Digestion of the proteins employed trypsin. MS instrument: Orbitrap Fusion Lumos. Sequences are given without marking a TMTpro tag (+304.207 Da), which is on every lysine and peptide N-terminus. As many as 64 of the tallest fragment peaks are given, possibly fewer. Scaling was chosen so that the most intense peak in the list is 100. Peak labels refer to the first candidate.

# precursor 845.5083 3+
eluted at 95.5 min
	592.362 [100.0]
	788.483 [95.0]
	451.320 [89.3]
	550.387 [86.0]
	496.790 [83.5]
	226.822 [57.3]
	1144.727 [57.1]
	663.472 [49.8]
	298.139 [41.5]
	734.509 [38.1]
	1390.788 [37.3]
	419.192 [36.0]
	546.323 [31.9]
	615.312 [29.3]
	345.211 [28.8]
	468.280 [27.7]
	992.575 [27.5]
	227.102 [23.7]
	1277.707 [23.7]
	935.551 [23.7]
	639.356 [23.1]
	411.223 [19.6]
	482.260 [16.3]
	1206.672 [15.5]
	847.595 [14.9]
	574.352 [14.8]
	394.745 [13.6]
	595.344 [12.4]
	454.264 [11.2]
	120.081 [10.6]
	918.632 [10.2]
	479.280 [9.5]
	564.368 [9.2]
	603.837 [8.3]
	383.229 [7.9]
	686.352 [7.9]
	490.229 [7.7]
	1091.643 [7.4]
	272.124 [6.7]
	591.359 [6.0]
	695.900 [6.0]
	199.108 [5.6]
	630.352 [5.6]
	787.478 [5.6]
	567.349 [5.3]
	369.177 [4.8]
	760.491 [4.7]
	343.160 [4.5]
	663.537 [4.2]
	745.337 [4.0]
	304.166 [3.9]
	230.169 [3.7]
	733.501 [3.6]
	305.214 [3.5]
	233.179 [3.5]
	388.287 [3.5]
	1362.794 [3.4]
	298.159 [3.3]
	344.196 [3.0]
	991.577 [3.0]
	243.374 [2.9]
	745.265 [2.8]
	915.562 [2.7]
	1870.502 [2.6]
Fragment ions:
F immonium	120.081
internal PE-CO	199.108
internal PE	227.102
internal GVD	272.124
internal PEA	298.139
internal VFG	304.166
tag ion	305.214
internal GVDA	343.160
internal PVF	344.196
internal SVPV	383.229
internal ALPE	411.223
internal FGVD	419.192
y1	451.320
internal PEALA	482.260
y2	550.387
a3	564.368
b3-H2O	574.352
b3	592.362
internal PEALAL	595.344
internal PVFGVD	615.312
y3	663.472
y4	734.509
a5	760.491
b5	788.483
y5	847.595
y6	918.632
b6	935.551
b7	992.575
b8	1091.643
y8	1144.727
b9	1206.672
b10	1277.707
a11	1362.794
b11	1390.788
Peptide candidates:
1. TSVPVFGVDALPEALALVK (confidence 50%)
2. SSIPVFGVDALPEALALVK (confidence 40%)